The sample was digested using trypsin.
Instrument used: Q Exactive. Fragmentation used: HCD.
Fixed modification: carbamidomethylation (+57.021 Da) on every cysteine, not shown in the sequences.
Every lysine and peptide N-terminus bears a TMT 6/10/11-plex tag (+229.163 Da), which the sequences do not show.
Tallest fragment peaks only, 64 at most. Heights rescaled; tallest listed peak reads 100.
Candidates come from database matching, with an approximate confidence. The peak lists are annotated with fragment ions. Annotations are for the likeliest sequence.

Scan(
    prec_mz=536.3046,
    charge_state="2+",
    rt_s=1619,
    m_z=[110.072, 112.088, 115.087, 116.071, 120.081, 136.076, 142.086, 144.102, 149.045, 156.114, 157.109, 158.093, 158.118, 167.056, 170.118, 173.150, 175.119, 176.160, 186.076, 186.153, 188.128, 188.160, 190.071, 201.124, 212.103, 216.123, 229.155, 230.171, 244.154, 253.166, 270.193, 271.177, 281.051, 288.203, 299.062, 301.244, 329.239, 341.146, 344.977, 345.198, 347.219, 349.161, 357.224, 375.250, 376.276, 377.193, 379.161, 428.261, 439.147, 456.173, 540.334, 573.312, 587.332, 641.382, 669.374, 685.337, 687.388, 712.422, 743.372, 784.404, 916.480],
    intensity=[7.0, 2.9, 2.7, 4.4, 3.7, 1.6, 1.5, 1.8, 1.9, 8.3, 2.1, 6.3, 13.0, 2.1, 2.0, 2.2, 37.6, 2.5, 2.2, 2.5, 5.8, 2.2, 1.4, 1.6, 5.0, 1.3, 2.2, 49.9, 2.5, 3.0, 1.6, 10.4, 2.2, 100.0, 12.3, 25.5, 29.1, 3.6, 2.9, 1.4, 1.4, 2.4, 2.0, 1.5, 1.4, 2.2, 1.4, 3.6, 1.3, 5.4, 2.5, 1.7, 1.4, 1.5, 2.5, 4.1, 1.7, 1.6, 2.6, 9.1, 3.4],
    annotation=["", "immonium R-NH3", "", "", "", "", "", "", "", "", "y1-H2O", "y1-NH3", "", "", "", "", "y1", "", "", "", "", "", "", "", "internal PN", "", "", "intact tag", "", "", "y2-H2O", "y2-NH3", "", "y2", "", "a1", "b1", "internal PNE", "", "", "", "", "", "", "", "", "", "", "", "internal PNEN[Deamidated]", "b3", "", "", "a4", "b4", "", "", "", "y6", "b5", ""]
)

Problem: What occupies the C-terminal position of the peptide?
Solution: Arginine [R].

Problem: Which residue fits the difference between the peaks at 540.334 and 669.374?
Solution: For a gap of 129.040, the match is glutamate (E), with residue mass 129.043.

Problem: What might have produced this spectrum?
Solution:
1. VPNEN[Deamidated]IR (98%)

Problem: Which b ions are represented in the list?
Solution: b1, b3, b4 and b5.

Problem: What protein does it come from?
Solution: Histone-lysine N-methyltransferase Smyd1 (Smyd1, P97443), residues 99 to 105.